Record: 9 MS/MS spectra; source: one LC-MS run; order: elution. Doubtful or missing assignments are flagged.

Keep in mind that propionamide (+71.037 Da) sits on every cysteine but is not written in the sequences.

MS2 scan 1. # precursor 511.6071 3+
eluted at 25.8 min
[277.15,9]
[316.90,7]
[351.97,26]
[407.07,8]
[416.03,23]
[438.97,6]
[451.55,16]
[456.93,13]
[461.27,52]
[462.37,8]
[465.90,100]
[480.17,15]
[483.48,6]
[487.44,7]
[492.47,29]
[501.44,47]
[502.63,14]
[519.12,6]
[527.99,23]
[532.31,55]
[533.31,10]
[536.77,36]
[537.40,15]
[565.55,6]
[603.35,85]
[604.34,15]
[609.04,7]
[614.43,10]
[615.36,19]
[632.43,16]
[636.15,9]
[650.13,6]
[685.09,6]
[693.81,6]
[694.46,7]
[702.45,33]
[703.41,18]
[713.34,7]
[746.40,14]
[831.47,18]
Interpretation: KSTPFAAQVAAGDAAK, probability 99%
Explained intensity: 79%
Peak identities: 465.90 [b9^2], 603.35 [y7], 532.31 [y6], 461.27 [y5], 501.44 [b10^2], 536.77 [b11^2], 702.45 [y8], 492.47 [b10-H2O^2], 351.97 [y8^2], 416.03 [y9^2 or b8^2], 527.99 [b11-H2O^2], 615.36 [b6-NH3], 831.47 [b8], 632.43 [b6], 451.55 [y10^2], 604.34 [y7 M+1], 456.93 [b9-H2O^2], 533.31 [y6 M+1], 462.37 [y5 M+1], 316.90 [b6^2], 609.04 [y13^2], 565.55 [b12^2]

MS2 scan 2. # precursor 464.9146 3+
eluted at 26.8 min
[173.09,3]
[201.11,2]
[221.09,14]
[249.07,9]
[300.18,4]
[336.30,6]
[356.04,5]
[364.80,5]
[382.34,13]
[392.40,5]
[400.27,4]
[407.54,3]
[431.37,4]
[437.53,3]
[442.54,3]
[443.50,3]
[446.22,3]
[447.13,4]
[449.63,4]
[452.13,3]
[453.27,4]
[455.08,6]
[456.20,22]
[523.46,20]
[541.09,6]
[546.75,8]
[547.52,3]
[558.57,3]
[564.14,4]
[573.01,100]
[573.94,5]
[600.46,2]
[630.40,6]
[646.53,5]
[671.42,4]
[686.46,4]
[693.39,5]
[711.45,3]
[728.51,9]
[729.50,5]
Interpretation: TFVM(+15.99)VKPDGVQR, probability 99%
Explained intensity: 54%
Peak identities: 573.01 [y10^2], 523.46 [y9^2], 221.09 [a2], 382.34 [y10^3], 249.07 [b2], 336.30 [y6^2], 646.53 [y11^2], 671.42 [y6], 400.27 [y7^2]

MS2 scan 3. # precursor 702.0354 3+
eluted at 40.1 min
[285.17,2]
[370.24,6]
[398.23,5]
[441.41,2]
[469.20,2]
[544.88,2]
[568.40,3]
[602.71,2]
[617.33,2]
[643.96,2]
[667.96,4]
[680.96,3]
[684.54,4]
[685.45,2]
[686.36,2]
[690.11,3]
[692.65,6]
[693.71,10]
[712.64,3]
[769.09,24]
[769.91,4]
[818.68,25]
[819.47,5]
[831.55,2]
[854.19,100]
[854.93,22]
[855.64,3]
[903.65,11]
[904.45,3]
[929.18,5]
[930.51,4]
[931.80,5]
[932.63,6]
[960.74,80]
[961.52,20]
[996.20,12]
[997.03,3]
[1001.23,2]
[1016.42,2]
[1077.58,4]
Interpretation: LAGGVAVINVGAATETEM(+15.99)KEK, probability 90%
Explained intensity: 64%
Peak identities: 854.19 [y16^2], 960.74 [y19^2], 818.68 [y15^2], 769.09 [y14^2], 996.20 [y20^2], 903.65 [y17^2], 398.23 [b5], 568.40 [b7], 469.20 [b6]

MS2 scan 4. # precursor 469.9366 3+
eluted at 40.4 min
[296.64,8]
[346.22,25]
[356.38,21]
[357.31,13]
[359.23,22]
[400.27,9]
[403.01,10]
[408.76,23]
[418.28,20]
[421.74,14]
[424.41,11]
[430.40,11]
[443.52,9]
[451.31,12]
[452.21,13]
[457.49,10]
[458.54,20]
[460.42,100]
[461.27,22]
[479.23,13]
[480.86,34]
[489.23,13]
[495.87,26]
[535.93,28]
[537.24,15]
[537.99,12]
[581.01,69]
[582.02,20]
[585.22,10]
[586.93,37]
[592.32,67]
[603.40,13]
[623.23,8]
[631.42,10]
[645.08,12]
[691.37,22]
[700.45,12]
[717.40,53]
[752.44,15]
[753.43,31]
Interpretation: HLDILVNNAGITK, probability 99%
Explained intensity: 54%
Peak identities: 460.42 [b8^2], 581.01 [b11^2], 592.32 [b5], 717.40 [y7], 495.87 [b9^2], 346.22 [b6^2], 408.76 [y8^2], 359.23 [y7^2], 691.37 [b6], 418.28 [y4], 489.23 [y5], 479.23 [b4], 603.40 [y6], 631.42 [b12^2], 296.64 [b5^2]

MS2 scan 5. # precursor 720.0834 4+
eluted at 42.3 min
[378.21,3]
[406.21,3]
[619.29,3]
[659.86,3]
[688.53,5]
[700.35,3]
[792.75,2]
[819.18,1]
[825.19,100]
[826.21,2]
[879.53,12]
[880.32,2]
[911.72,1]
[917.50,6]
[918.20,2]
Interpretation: GANYPNYAMNVGHQGEYAGITSAAHAGR, probability 60%
Peak identities: 825.19 [y24^3], 879.53 [y25^3], 378.21 [a4], 406.21 [b4]

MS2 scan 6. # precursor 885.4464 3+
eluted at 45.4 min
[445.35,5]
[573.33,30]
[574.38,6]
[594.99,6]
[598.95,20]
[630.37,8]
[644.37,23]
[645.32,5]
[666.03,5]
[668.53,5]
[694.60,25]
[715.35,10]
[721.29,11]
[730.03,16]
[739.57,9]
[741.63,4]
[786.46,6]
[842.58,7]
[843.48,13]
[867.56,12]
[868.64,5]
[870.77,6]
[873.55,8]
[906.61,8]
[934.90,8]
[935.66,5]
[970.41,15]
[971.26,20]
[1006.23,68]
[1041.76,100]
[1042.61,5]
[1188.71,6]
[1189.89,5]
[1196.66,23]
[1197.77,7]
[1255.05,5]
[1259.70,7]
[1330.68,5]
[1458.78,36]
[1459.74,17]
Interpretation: FGVTAQAPVM(+15.99)AVAAGAPGAGAGAAAPAEEK, probability 90%
Explained intensity: 80%
Peak identities: 1041.76 [b25^2], 1006.23 [b24^2], 1458.78 [b16], 573.33 [y5], 694.60 [b15^2], 1196.66 [y14], 644.37 [y6], 598.95 [y14^2], 1459.74 [b16 M+1], 730.03 [b16^2], 970.41 [b23^2], 843.48 [y9], 715.35 [y7], 630.37 [b13^2], 906.61 [b21^2], 842.58 [b19^2], 1197.77 [y14 M+1], 1259.70 [b13], 786.46 [y8], 574.38 [y5 M+1], 1188.71 [b12], 645.32 [y6 M+1], 1330.68 [b14], 1189.89 [b12 M+1]

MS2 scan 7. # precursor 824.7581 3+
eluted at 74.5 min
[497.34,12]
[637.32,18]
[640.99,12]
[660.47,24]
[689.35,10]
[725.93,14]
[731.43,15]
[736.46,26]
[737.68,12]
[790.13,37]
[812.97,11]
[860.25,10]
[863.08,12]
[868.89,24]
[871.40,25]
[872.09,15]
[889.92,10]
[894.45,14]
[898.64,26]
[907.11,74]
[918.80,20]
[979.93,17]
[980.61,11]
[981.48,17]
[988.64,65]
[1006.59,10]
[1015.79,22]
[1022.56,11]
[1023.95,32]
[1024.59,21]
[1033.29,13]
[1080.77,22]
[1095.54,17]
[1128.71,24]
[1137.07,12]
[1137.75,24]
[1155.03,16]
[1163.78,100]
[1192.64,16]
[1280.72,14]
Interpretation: AQLLAYAYQGLNANNMVYDLVK, probability 99%
Explained intensity: 71%
Peak identities: 1163.78 [b21^2], 907.11 [y16^2], 988.64 [y17^2], 790.13 [y14^2], 1023.95 [y18^2], 736.46 [y6], 871.40 [y15^2], 868.89 [b16^2], 660.47 [b6], 1080.77 [y19^2], 918.80 [b17^2], 637.32 [y5], 1095.54 [y9], 981.48 [y8], 1192.64 [b11], 731.43 [b7], 725.93 [y13^2], 1280.72 [y11], 894.45 [b8], 640.99 [y11^2], 497.34 [b5], 1137.07 [y20^2], 1022.56 [b9], 689.35 [b13^2]

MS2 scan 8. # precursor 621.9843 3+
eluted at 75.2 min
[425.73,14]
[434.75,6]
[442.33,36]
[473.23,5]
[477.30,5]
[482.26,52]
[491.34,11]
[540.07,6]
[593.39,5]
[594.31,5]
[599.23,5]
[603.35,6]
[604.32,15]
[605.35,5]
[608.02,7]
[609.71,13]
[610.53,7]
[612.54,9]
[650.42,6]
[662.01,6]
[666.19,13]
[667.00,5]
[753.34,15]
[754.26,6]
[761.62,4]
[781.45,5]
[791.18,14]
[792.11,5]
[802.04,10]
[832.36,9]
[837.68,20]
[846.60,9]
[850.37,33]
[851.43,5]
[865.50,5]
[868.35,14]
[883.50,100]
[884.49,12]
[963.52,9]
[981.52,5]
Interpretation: TASAYGVMSIPTLMFFK, probability 90%
Explained intensity: 62%
Peak identities: 883.50 [y7], 482.26 [b10-H2O^2], 442.33 [y7^2], 850.37 [b16-H2O^2 or b9-H2O], 425.73 [b9-H2O^2], 868.35 [b9], 884.49 [y7 M+1], 491.34 [b10^2], 963.52 [b10-H2O], 846.60 [y15^2], 608.02 [y10^2], 434.75 [b9^2], 650.42 [b7], 781.45 [b8], 865.50 [y7-H2O], 981.52 [b10]

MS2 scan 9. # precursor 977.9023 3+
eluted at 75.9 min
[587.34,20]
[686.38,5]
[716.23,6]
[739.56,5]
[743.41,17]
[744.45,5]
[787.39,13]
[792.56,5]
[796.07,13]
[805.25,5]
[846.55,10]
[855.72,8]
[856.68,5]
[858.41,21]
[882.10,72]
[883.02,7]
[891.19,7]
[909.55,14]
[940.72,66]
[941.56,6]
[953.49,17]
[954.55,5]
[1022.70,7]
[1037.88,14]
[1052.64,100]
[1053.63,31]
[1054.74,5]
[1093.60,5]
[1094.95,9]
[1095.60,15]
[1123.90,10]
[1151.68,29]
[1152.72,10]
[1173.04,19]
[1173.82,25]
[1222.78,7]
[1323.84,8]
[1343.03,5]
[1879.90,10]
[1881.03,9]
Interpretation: AFIAGAGGAAALPGVIASLTAVPVLGVPIETK, probability 90%
Explained intensity: 84%
Peak identities: 1052.64 [y10], 882.10 [b21-H2O^2], 940.72 [b22^2], 1053.63 [y10 M+1], 1151.68 [y11], 858.41 [b11], 587.34 [y5], 1173.04 [b27^2 or y25^2], 953.49 [b12-H2O], 743.41 [y7], 1095.60 [b25^2], 1037.88 [y21^2], 787.39 [b10], 796.07 [b19-H2O^2], 1152.72 [y11 M+1], 1123.90 [b26^2], 846.55 [b20-H2O^2], 855.72 [b20^2], 1323.84 [y13], 1222.78 [y12], 891.19 [b21^2], 716.23 [b9], 954.55 [b12-H2O M+1], 744.45 [y7 M+1], 686.38 [y6], 739.56 [b18-H2O^2], 805.25 [b19^2], 1343.03 [b30^2]

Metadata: The sample: run type: fraction series; organism: Methanosaeta and Candidatus Velamenicoccus archaeovorus (enrichment culture); material: cells; medium: methanogenic medium with limonene as carbon source; fraction: gel slice 10. The enzyme used for digestion was trypsin. Recorded with CID fragmentation (instrument: LTQ Orbitrap Velos). The fragment scans are low resolution (about ±0.5 m/z).